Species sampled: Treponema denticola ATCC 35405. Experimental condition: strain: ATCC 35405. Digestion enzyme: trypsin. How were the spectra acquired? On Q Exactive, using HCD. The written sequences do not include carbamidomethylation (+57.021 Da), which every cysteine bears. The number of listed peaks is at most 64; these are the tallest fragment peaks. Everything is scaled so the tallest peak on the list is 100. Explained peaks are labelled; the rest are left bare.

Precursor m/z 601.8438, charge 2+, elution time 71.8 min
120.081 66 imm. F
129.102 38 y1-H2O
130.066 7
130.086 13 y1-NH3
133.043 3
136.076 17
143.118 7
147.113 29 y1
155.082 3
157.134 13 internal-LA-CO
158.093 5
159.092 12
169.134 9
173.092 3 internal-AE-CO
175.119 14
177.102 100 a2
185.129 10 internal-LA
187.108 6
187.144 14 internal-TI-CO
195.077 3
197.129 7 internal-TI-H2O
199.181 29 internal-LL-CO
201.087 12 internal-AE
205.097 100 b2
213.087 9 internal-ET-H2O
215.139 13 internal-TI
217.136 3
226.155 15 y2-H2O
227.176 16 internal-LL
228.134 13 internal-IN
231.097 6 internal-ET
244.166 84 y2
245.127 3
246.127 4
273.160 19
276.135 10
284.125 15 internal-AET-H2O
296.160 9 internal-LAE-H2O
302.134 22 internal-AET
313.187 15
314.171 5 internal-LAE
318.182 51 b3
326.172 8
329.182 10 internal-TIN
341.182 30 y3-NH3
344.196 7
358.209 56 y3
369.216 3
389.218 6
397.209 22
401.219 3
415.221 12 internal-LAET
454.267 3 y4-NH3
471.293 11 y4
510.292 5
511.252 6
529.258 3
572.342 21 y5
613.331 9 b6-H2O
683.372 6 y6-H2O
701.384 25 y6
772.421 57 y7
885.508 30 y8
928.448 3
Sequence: GFLLAETINPK - confident, 99%
PTMs: none; Precursor error: +2.0 ppm; Matched intensity: 82%; Measured neutral mass: 1201.673 Da; Residues whose order the peaks leave open: G1-F2